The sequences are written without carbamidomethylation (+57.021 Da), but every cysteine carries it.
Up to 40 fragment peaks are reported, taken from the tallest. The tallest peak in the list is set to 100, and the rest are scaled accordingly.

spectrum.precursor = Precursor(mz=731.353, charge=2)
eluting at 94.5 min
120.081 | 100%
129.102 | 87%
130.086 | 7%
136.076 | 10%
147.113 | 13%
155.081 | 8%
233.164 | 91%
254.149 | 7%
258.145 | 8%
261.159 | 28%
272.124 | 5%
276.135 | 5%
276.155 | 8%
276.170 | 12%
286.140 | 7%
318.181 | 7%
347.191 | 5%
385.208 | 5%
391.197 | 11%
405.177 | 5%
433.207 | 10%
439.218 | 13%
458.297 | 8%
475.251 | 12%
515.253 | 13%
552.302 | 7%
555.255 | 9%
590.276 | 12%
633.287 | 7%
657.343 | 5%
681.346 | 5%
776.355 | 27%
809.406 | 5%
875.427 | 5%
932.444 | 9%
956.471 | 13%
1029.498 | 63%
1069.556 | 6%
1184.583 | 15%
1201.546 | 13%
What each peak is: y1 +K = 147.113, y2 +E = 276.155, y3 +A = 347.191, y4 +Q = 475.251, y5 +D = 590.276, y6 +W = 776.355, y7 +V = 875.427, y8 +G = 932.444, y9 +P = 1029.498, y9 2+ = 515.253, y11 +GD = 1201.546, b2 +FL = 261.159, b3 +G = 318.181, b4 +D = 433.207, y1-H2O = 129.102, y1-NH3 = 130.086, y2-H2O = 258.145, a2 = 233.164, int. PG = 155.081, int. PGV = 254.149, int. LGD = 286.140, int. PGVWD = 555.255, imm F = 120.081
Best match: FLGDPGVWDQAEK (confidence 99%)
Elemental formula: C67H96N16O21
Calculated mass: 1460.6936 Da
Explained intensity: 80%
Bond coverage: 11 of 12
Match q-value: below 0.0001
Precursor neutral mass: 1460.691 Da
Residues whose order the peaks leave open: F1-L2

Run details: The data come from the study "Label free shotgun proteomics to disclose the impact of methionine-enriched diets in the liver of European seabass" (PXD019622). Sample species: Dicentrarchus labrax. The sample: material: liver; time: 85 days of feeding. Digested with trypsin. Measured on Q Exactive.